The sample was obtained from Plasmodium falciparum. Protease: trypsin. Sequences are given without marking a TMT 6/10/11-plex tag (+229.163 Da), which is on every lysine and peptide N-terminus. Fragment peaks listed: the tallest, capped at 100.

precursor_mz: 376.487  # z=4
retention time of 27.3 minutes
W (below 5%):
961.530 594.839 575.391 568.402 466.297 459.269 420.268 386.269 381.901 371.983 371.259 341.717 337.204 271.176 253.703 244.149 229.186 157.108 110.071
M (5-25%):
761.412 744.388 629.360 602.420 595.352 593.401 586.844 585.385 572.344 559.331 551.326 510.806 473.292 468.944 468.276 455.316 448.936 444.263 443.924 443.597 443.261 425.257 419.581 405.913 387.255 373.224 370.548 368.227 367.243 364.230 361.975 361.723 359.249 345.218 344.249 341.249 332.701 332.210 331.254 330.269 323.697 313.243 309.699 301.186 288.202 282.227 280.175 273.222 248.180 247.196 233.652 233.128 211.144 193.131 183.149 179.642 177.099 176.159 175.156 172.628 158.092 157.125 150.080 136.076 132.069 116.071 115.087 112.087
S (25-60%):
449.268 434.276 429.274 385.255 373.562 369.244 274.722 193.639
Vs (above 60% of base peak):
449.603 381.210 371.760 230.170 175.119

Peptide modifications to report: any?
No.

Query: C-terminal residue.
R = arginine.

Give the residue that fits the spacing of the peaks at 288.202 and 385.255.
The distance between the peaks is 97.053, which fits the residue mass of proline (P), 97.053.

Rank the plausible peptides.
RPYDKPLR (confidence 99%)

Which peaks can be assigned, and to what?
whole tag = 230.170; y1+ = 175.119; b4++ = 381.210; y4++ = 371.760; b5+++ = 373.562; y3+ = 385.255; y5++ = 429.274; b1++ = 193.639; y7++ = 559.331; y6++ = 510.806; R-NH3 immonium = 112.087; y1-NH3+ = 158.092; Y immonium = 136.076; y2+ = 288.202; y3++ = 193.131; b6+++ = 405.913; b4+ = 761.412; b2-NH3++ = 233.652; b3-NH3+ = 629.360; y7+++ = 373.224; y3-NH3+ = 368.227; b4-NH3+ = 744.388; y3-H2O+ = 367.243; b3++ = 323.697; b5-NH3++ = 551.326; y5-H2O++ = 420.268; y1-H2O+ = 157.108; y2-NH3+ = 271.176; b1+ = 386.269; prec-H2O++++ = 371.983; b2-NH3+ = 466.297; internal-KPL = 568.402

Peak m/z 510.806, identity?
m/z 510.806 is due to y6++, that is, the last 6 residues (YDKPLR), charge 2+.